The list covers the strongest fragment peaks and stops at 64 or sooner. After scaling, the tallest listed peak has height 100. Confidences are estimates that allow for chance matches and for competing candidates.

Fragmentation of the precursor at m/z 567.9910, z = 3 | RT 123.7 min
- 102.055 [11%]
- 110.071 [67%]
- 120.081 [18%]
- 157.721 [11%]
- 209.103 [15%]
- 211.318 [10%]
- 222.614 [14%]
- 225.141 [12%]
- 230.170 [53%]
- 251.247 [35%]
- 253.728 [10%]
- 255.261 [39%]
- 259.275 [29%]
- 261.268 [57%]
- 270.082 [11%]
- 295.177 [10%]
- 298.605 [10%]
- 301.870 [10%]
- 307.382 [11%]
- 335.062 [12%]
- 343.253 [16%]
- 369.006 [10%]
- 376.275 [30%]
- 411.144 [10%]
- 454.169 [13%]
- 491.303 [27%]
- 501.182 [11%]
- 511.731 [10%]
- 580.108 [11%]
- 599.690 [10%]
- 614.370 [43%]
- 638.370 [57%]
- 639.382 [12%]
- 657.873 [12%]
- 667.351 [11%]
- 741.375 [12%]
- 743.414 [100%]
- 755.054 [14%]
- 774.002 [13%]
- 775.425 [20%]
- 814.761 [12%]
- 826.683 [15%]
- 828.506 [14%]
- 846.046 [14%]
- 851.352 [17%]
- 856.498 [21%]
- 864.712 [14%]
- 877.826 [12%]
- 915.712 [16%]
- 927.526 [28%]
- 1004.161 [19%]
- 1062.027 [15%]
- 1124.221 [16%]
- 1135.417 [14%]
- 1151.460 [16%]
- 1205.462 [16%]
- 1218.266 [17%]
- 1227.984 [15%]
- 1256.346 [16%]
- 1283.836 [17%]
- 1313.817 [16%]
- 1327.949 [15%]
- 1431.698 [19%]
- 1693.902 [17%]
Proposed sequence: [TMT6plex]-IAAEEIAHFDK[TMT6plex] (prob. 0.99)
Molecular formula: C72[13C]8H126N16[15N]2O22
Precursor error: +0.5 ppm
Explained intensity: 39%
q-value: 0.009
Neutral mass: 1700.951 Da
Interpreted peaks: 102.055 imm E | 110.071 imm H | 120.081 imm F | 230.170 tag ion | 343.253 b1 | 376.275 y1 | 491.303 y2 | 614.370 b4 | 638.370 y3 | 743.414 b5 | 775.425 y4 | 828.506 a6 | 856.498 b6 | 927.526 b7

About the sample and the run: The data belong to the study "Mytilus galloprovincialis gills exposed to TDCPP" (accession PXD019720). The sample was sourced from Mytilus galloprovincialis. The sample: run type: fraction series; material: gills; mixed conditions: control, solvent control (acetone) and TDCPP 10 µg/L at 7 and 28 days; extract: high pH reversed-phase peptide fraction; fraction: fraction 3. Enzymatic digestion was performed using trypsin. Measurements were performed with LTQ Orbitrap Elite as the instrument.